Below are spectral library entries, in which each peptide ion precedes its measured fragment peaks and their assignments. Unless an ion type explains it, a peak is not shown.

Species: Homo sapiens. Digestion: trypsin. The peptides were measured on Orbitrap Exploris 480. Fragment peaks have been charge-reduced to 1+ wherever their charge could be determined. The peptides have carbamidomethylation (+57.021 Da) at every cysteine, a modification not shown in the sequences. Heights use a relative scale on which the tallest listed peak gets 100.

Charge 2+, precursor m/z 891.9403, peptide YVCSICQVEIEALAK
• 129.1028 ... 6 y1-H2O
• 133.0431 ... 16 imm C(cam)
• 136.0756 ... 24 imm Y
• 147.1129 ... 5 y1
• 218.1504 ... 9 y2
• 235.1437 ... 23 a2
• 260.1072 ... 5 VC internal
• 263.1381 ... 16 b2
• 331.2356 ... 4 y3
• 343.1420 ... 14 CSI-H2O internal
• 361.1544 ... 5 CSI internal
• 402.2721 ... 7 y4
• 423.1678 ... 17 b3
• 492.1915 ... 7 b4-H2O
• 510.2024 ... 5 b4
• 531.3123 ... 9 y5
• 580.7977 ... 5 y10(2+)
• 605.2769 ... 6 b5-H2O
• 644.4003 ... 6 y6
• 773.4420 ... 19 y7
• 872.5102 ... 17 y8
• 1142.5812 ... 7 y10-H2O
• 1160.5977 ... 100 y10
• 1273.6700 ... 12 y11
• 1360.7136 ... 36 y12
• 1520.7485 ... 22 y13
Assignment confidence: 99%